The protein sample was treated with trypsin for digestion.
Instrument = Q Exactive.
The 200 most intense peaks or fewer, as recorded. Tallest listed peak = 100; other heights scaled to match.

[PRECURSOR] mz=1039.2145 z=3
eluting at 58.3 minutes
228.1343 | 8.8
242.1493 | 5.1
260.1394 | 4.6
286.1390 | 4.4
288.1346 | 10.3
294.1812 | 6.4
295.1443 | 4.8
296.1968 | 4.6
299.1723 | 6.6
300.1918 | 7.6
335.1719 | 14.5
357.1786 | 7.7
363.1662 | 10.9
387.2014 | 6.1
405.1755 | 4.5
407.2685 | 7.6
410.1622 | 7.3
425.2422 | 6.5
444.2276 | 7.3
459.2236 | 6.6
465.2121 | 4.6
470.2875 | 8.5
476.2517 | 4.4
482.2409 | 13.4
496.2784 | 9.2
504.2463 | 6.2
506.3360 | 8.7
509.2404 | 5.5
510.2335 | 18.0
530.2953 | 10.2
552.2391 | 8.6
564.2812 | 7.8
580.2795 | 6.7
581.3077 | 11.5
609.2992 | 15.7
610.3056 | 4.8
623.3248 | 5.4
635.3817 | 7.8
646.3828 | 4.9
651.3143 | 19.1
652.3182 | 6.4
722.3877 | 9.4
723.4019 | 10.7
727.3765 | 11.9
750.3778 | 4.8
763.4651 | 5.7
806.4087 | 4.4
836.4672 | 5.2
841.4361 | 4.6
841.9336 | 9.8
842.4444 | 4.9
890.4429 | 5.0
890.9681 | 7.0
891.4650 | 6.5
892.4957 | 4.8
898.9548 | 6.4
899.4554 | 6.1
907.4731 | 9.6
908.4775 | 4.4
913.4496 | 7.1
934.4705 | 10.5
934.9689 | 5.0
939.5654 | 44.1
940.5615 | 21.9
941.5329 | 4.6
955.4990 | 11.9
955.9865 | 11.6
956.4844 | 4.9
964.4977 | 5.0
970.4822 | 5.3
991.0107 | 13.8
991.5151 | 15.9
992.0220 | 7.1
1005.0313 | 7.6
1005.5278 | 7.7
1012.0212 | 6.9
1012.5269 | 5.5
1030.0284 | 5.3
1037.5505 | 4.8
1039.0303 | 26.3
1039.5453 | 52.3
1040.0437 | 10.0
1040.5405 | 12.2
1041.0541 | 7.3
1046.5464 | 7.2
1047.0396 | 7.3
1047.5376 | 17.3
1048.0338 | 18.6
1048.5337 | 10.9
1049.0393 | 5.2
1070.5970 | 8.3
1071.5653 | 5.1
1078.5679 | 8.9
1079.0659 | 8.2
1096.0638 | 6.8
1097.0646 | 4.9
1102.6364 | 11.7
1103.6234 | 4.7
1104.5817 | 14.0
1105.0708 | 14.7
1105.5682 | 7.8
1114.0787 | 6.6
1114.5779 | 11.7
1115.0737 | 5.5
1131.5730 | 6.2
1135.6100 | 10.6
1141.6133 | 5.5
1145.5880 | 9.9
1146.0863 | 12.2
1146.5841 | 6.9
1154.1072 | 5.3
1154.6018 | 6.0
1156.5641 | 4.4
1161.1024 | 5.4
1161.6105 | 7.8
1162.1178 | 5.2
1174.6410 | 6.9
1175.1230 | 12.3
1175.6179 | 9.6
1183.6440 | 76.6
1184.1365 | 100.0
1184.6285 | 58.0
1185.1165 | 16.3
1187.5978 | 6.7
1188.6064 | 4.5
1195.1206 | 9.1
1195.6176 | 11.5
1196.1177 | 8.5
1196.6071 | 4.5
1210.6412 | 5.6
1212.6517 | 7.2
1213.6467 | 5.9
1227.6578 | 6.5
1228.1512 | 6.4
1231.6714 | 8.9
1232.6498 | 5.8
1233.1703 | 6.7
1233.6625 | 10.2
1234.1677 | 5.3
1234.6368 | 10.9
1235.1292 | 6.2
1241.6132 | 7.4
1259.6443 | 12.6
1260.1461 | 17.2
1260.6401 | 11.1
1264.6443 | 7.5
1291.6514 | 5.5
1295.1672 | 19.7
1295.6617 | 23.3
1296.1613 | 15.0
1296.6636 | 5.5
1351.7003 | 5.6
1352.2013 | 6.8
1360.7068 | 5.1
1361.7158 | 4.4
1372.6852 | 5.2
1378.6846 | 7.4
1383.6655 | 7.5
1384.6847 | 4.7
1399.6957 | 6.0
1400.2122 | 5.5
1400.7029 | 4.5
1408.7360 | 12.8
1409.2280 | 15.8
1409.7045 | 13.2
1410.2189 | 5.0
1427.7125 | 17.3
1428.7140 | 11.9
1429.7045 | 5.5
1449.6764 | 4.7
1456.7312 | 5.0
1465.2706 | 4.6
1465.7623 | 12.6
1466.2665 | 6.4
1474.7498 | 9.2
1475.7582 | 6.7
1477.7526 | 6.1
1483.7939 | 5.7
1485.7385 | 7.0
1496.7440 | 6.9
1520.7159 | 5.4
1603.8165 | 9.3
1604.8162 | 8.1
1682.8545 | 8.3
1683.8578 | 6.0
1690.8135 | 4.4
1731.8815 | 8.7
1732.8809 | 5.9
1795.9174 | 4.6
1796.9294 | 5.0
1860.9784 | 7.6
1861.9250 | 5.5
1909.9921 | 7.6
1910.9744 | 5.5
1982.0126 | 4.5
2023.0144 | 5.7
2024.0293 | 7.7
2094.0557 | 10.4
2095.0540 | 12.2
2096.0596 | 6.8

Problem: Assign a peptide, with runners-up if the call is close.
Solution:
* AGAYFVLNAGGLSVLGHEHEAPVVEALNLPA | 99%

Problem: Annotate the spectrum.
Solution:
- y3, 300.1918
- y16, 1682.8545
- y16++, 841.9336
- y17, 1795.9174
- y19, 1982.0126
- b4, 363.1662
- b5, 510.2335
- b6, 609.2992
- b7, 722.3877
- b9, 907.4731
- b10, 964.4977
- b20, 2023.0144
- b20++, 1012.0212
- b21, 2094.0557
- b21++, 1047.5376
- b22++, 1096.0638
- b23++, 1145.5880
- b24++, 1195.1206
- b25++, 1259.6443
- b26++, 1295.1672
- b27++, 1351.7003
- b28++, 1408.7360
- b29++, 1465.2706
- b9-NH3, 890.4429
- b28-H2O++, 1399.6957
- b29-NH3++, 1456.7312
- a4, 335.1719
- a5, 482.2409
- a6, 581.3077
- int. GGL, 228.1343
- int. PVV, 296.1968
- int. LNA, 299.1723
- int. PVVE, 425.2422
- int. PVVEA, 496.2784
- b6 isotope, 610.3056
- b9 isotope, 908.4775
- b20++ isotope, 1012.5269
- b21++ isotope, 1048.0338
- b21++ 2nd isotope, 1048.5337
- b21++ 3rd isotope, 1049.0393
- b23++ isotope, 1146.0863
- b23++ 2nd isotope, 1146.5841
- b24++ isotope, 1195.6176
- b24++ 2nd isotope, 1196.1177
- b25++ isotope, 1260.1461
- b25++ 2nd isotope, 1260.6401
- b26++ isotope, 1295.6617
- b26++ 2nd isotope, 1296.1613
- b26++ 3rd isotope, 1296.6636
- b27++ isotope, 1352.2013
- b28++ isotope, 1409.2280
- b29++ isotope, 1465.7623
- b29++ 2nd isotope, 1466.2665
- y16 isotope, 1683.8578
- y17 isotope, 1796.9294
- b20 isotope, 2024.0293
- b21 isotope, 2095.0540
- b21 2nd isotope, 2096.0596